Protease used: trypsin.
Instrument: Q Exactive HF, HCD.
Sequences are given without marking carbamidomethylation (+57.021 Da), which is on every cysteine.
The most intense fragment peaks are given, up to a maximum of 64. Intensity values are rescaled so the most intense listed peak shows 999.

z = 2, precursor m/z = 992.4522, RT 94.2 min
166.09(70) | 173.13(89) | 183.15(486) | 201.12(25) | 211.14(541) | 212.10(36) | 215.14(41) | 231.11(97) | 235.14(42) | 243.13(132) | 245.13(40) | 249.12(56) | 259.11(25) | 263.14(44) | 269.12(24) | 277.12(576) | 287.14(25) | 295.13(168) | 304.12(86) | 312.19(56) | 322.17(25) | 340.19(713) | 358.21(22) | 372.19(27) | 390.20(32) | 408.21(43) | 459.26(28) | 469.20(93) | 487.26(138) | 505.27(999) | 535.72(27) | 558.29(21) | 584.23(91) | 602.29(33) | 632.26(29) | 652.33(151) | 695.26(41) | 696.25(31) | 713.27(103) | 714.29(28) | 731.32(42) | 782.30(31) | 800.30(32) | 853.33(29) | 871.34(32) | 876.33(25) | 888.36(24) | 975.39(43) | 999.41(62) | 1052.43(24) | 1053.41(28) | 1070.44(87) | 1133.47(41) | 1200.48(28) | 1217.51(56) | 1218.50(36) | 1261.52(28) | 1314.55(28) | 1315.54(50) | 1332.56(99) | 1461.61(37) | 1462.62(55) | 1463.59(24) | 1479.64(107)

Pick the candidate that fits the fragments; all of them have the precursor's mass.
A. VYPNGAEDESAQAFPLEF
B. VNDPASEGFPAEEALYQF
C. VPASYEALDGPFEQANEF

The answer is VYPNGAEDESAQAFPLEF, option A. Matched b and y ions per candidate: 12 for A, 1 for B and 2 for C.

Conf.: 0.99
Peak identities: 166.09: y1 +F | 295.13: y2 +E | 408.21: y3 +L | 505.27: y4 +P | 652.33: y5 +F | 263.14: b2 +VY | 602.29: b6 | 975.39: b9 +EDE | 1133.47: b11 +SA | 1261.52: b12 +Q | 1332.56: b13 +A | 1479.64: b14 +F | 277.12: y2-H2O | 390.20: y3-H2O | 487.26: y4-H2O | 245.13: b2-H2O | 1314.55: b13-H2O | 1315.54: b13-NH3 | 1461.61: b14-H2O | 1462.62: b14-NH3 | 235.14: a2 | 183.15: PL-CO internal | 211.14: PL internal | 212.10: PN internal | 215.14: LE-CO internal | 243.13: LE internal | 269.12: PNG internal | 287.14: SAQ internal | 322.17: PLE-H2O internal | 340.19: PLE internal | 469.20: PNGAE internal | 584.23: PNGAED internal